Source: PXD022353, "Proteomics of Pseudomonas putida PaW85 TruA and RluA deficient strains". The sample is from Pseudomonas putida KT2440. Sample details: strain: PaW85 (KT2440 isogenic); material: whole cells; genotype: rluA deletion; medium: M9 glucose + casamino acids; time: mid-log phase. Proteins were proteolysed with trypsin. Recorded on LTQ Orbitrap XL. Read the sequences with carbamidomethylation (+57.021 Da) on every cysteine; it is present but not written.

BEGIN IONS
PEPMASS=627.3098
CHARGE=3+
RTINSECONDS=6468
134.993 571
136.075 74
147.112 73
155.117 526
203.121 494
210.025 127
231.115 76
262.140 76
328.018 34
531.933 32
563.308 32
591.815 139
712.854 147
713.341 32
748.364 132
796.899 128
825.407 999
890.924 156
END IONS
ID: VMGPAYADREQSSLLDK
P(correct): 0.90
Mods: none | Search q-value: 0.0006 | From protein: D-lactate dehydrogenase (cytochrome) (dld2, Q88DT2) | Position in protein: 713-729 | Neutral mass: 1878.908 Da | Residues the ladder does not order: Y6-L15
Peaks accounted for:
136.075,immonium Y
147.112,y1
203.121,a2
231.115,b2
262.140,y2
712.854,y12²⁺
748.364,y13²⁺
796.899,y14²⁺
825.407,y15²⁺
890.924,y16²⁺